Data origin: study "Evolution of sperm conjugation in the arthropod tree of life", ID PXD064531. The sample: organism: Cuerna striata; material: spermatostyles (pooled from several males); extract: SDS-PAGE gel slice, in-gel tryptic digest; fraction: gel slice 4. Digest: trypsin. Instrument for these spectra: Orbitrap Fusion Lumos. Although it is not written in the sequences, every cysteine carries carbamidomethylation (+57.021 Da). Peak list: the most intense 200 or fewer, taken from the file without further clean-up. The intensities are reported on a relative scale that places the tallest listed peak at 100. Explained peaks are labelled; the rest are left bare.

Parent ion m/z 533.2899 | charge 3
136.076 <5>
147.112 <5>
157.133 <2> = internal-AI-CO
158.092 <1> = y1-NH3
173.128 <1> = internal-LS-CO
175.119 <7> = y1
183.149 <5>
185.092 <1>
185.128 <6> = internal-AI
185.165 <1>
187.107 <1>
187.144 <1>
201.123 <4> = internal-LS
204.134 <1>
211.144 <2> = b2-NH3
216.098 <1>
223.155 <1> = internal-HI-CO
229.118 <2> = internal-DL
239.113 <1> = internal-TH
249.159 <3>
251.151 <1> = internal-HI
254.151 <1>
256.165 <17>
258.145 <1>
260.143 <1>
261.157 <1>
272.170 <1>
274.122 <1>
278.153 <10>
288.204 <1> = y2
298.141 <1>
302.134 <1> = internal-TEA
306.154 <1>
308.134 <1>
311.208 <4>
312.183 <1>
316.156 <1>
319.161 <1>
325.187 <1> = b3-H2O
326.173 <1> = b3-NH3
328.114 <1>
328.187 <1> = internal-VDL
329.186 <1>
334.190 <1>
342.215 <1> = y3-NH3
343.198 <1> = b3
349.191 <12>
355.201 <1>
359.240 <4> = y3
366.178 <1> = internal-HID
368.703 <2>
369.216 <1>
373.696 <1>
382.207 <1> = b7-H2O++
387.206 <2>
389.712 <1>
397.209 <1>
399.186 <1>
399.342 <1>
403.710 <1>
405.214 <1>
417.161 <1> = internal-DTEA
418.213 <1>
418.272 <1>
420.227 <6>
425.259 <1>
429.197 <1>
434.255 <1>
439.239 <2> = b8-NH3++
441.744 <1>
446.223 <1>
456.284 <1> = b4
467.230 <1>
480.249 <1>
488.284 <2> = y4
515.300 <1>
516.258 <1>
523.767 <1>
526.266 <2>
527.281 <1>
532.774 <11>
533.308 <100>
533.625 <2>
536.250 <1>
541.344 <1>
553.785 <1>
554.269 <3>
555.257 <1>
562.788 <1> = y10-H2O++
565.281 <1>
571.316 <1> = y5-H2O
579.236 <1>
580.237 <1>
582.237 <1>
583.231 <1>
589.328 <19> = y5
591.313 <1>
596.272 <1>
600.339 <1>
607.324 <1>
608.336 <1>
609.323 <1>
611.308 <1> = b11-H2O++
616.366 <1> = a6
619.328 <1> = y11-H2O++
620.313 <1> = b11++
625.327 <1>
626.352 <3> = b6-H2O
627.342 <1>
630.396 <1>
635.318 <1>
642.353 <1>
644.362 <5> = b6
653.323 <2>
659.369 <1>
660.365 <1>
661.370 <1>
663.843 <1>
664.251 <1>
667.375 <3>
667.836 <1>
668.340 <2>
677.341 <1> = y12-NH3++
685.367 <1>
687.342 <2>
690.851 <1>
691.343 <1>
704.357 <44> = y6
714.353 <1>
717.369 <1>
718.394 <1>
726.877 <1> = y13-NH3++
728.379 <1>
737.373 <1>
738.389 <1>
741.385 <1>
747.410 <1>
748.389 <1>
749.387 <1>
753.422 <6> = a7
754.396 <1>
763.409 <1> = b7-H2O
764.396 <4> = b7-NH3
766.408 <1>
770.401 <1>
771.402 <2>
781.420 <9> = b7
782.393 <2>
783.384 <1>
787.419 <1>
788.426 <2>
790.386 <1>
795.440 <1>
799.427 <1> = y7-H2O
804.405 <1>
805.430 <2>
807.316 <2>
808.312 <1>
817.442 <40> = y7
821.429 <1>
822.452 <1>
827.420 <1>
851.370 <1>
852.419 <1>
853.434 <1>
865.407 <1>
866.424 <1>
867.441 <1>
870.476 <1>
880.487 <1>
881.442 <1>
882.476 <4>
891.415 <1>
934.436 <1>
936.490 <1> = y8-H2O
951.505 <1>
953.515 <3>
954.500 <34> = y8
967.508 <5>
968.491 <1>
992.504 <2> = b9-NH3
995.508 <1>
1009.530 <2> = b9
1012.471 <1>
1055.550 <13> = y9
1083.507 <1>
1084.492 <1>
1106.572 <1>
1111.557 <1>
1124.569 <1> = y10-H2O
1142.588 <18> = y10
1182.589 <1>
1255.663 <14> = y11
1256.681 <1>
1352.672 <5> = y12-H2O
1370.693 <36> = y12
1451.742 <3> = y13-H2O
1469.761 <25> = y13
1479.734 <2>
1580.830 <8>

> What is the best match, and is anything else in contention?
1. KVDLSTHIDTEAIR, probability 99%

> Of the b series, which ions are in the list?
b3, b4, b6, b7, b9 and b11.

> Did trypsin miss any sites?
1 found, after K1.

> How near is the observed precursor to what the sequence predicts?
A theoretical m/z of 533.2897 puts the error at +0.5 ppm.